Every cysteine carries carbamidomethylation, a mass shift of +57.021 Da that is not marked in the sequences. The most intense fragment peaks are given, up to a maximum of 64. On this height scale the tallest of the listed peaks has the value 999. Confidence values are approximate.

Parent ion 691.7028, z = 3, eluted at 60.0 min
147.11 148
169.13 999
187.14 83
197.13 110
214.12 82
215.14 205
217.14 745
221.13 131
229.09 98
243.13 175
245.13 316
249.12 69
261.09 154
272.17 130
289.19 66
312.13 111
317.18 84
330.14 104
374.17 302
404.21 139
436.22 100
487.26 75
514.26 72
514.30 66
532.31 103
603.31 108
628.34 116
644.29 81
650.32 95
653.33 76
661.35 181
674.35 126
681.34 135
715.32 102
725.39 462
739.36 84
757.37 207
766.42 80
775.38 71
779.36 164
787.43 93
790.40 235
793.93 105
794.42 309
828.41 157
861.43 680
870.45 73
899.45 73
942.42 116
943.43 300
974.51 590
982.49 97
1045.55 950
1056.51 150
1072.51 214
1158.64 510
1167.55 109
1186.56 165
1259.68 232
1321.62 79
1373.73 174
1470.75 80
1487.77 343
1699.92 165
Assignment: LMELVNNTLALAEEKDAAK (secure, 99%)
Formula: C89H153N23O31S
Theoretical neutral mass: 2072.0824 Da
Precursor mass error: +2.0 ppm
Cleavages seen: 16 of 18
Order taken from the database: L1-M2
Labelled peaks:
y1	147.11
y3	289.19
y4	404.21
y5	532.31
y6	661.35
y7	790.40
y8	861.43
y9	974.51
y10	1045.55
y11	1158.64
y12	1259.68
y13	1373.73
y14	1487.77
y15++	793.93
y16	1699.92
b2	245.13
b3	374.17
b4	487.26
y5-H2O	514.30
y14-NH3	1470.75
a2	217.14
int TL-CO	187.14
int TL-H2O	197.13
int VN	214.12
int TL	215.14
int NN	229.09
int EL	243.13
int ME	261.09
int NNT-H2O	312.13
int NNT	330.14
Probably mixed in: RTEFFLYDNYPNLEPR/3 at m/z 692.01, with y2 272.17, y5 628.34, b5 681.34, y6 725.39, b6 794.42, b8 1072.51, b9 1186.56

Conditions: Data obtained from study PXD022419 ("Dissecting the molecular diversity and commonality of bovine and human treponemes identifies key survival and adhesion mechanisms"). Sample details: organism: Treponema phagedenis; material: cell pellet. enzyme=trypsin. MS/MS acquired on Q Exactive.